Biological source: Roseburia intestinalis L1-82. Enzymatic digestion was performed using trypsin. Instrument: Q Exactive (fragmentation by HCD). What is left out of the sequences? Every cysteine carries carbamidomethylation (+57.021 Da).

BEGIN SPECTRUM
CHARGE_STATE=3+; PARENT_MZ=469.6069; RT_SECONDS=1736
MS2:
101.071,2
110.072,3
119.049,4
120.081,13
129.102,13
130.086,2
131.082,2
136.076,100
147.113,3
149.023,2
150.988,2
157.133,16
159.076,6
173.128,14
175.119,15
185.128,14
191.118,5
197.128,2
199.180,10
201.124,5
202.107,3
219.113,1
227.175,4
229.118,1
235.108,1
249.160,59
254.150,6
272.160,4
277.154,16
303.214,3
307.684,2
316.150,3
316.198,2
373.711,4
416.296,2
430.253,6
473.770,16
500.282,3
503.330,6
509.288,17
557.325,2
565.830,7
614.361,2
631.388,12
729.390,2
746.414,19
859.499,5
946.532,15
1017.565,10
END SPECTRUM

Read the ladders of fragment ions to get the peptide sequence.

The 3+ precursor at m/z 469.6069 corresponds to a neutral mass of 1405.799 Da.

From a start of water plus a proton (19.018), the y ions read from the C-terminal end:
y1 175.119: +156.101 = R
y2 303.214: +128.095 = K
y3 416.296: +113.082 = L/I
y4 503.330: +87.034 = S
y5 631.388: +128.058 = Q
y6 746.414: +115.026 = D
y7 859.499: +113.085 = L/I
y8 946.532: +87.033 = S
y9 1017.565: +71.033 = A
Mass difference, last y ion to MH+: 389.24 = unidentified residues

Together the steps give [389.24]ASLDQSLKR, with each open stretch written as its mass. L is written for L/I.

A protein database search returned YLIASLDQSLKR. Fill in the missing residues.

The gap of 389.24 is YLI, calculated 389.231.
Its calculated mass is 1405.793 Da, and the precursor gives 1405.799.

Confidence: 99%
Marked peaks: 101.071 [immonium Q] | 131.082 [int(AS-CO)] | 136.076 [immonium Y] | 157.133 [int(IA-CO)] | 159.076 [int(AS)] | 173.128 [int(SL-CO)] | 175.119 [y1] | 185.128 [int(IA)] | 199.180 [int(LI-CO)] | 201.124 [int(SL)] | 227.175 [int(LI)] | 229.118 [int(LD)] | 249.160 [a2] | 254.150 [int(IAS-H2O)] | 272.160 [int(IAS)] | 277.154 [b2] | 303.214 [y2] | 307.684 [y5-NH3^2+] | 316.150 [int(SLD)] | 316.198 [y5^2+] | 373.711 [y6^2+] | 416.296 [y3] | 430.253 [y7^2+] | 473.770 [y8^2+] | 500.282 [y9-H2O^2+] | 503.330 [y4] | 509.288 [y9^2+] | 565.830 [y10^2+] | 614.361 [y5-NH3] | 631.388 [y5] | 729.390 [y6-NH3] | 746.414 [y6] | 859.499 [y7] | 946.532 [y8] | 1017.565 [y9]